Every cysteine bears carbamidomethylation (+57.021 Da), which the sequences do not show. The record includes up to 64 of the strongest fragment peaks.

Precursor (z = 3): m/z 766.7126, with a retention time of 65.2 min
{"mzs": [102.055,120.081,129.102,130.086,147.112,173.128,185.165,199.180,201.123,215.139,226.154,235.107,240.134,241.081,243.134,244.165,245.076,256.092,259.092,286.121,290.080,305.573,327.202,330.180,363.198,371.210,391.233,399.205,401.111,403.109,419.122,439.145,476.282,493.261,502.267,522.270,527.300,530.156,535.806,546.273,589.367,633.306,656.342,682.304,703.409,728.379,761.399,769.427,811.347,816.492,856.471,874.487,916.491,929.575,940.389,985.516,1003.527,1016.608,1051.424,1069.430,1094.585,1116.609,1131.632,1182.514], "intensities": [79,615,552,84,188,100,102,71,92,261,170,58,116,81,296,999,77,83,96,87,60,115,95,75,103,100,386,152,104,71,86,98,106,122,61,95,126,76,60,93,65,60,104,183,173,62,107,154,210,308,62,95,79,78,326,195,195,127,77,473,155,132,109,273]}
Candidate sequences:
1. IEKPMGIFSILEEECMFPK (almost certain)
Molecular formula: C104H164N22O30S3; Intensity explained: 73%; Cleavages seen: 14 of 18; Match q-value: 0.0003; Cleavage: one end was not made by the enzyme
Peaks accounted for: y1 at 147.112, y2 at 244.165, y3 at 391.233, y4 at 522.270, y5 at 682.304, y6 at 811.347, y7 at 940.389, y8 at 1069.430, y9 at 1182.514, b2 at 243.134, b6 at 656.342, b7 at 769.427, b8 at 916.491, b9 at 1003.527, b9++ at 502.267, b10 at 1116.609, y1-H2O at 129.102, y1-NH3 at 130.086, y2-H2O at 226.154, y8-H2O at 1051.424, b9-H2O at 985.516, b9-H2O++ at 493.261, a2 at 215.139, internal SI-CO at 173.128, internal SI at 201.123, internal FS at 235.107, internal EE-H2O at 241.081, internal EE at 259.092, internal PMG at 286.121, internal EC at 290.080, internal PMGI at 399.205, internal EEC-H2O at 401.111, internal EEC at 419.122, internal CMF at 439.145, internal PMGIF at 546.273, internal PMGIFS at 633.306, E immonium at 102.055, F immonium at 120.081

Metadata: Origin (species): Mus musculus. Bone/cartilage: DTT/IAA, 4 M GuHCl, trypsin; plasma and cryomilled skin: urea/SDS extraction, methanol/chloroform precipitation, trypsin; C18 SPE. Nano-LC (50 cm EASY-Spray, 60 min gradient) on Orbitrap Fusion Lumos or Q Exactive HF. The protein sample was treated with trypsin for digestion. Fragmentation technique: HCD.